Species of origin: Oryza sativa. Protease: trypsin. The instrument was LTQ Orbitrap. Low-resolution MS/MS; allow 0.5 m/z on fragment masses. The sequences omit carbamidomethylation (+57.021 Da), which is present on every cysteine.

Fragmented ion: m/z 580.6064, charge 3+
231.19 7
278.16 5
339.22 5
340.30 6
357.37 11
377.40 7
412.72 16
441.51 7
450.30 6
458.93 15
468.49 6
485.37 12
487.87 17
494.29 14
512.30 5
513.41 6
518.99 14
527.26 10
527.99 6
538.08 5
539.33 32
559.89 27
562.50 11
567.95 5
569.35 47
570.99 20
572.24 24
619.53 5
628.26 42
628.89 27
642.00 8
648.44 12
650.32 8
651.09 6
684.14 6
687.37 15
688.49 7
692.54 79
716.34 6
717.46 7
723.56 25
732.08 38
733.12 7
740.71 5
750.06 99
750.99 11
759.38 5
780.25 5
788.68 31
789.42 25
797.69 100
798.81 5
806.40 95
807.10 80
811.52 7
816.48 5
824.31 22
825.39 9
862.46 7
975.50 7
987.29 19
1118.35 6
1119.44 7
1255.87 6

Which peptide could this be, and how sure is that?
KIDKHMYHDMYMK
ID confidence: very high, 99%

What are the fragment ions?
y2 at 278.16; b3-H2O at 339.22; b3 at 357.37; b6^2+ at 377.40; y6^2+ at 412.72; b7^2+ at 458.93; b4 at 485.37; y7^2+ at 494.29; b8^2+ at 527.26; y12^3+ at 538.08; y8^2+ at 559.89; y4 at 572.24; y9^2+ at 628.26; b10^2+ at 650.32; y5 at 687.37; y5 iso1 at 688.49; y10^2+ at 692.54; b11^2+ at 732.08; y11^2+ at 750.06; b12^2+ at 797.69; y12^2+ at 806.40; y6 at 824.31; y6 iso1 at 825.39; y7 at 987.29; y8 at 1118.35

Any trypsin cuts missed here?
2: after K1 and K4.

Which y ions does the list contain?
y2, y4, y5, y6, y7, y8, y9, y10, y11 and y12.

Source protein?
Ribosomal protein L19 (Os03g0337800, A0A8J8Y344), residues 114 to 126; it is shared, with other genes numbering 2.